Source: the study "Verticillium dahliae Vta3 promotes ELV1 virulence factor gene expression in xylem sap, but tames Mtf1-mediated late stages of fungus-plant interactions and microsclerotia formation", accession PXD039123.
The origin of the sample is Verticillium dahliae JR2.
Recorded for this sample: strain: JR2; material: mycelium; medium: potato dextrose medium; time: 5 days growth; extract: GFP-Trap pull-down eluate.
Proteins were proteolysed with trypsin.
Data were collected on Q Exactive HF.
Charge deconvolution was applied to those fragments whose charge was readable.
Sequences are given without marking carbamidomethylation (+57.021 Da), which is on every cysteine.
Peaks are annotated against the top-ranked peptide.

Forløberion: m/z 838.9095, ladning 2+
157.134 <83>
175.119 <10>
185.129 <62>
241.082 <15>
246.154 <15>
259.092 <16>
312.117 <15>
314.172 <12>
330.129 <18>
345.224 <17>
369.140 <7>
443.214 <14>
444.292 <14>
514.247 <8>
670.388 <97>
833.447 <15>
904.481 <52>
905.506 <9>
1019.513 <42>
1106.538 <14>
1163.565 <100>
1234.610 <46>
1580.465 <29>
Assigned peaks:
1163.565,y11
670.388,y6
157.134,a2
185.129,b2
904.481,y8
1234.610,y12
1019.513,y9
330.129,int. EEA
345.224,y3
259.092,int. EE
241.082,int. EE-H2O
312.117,int. EEA-H2O
246.154,y2
833.447,y7
444.292,y4
1106.538,y10
443.214,b4
314.172,b3
175.119,y1
514.247,b5
Assignment: AIEEAGSDAYPEVVAR 0.99
Modified residues: none | Chemical formula: C72H113N19O27 | Theoretical neutral mass: 1675.8053 Da | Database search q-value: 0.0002 | Observed mass: 1675.804 Da | Order taken from the database: A1-I2, P11-E12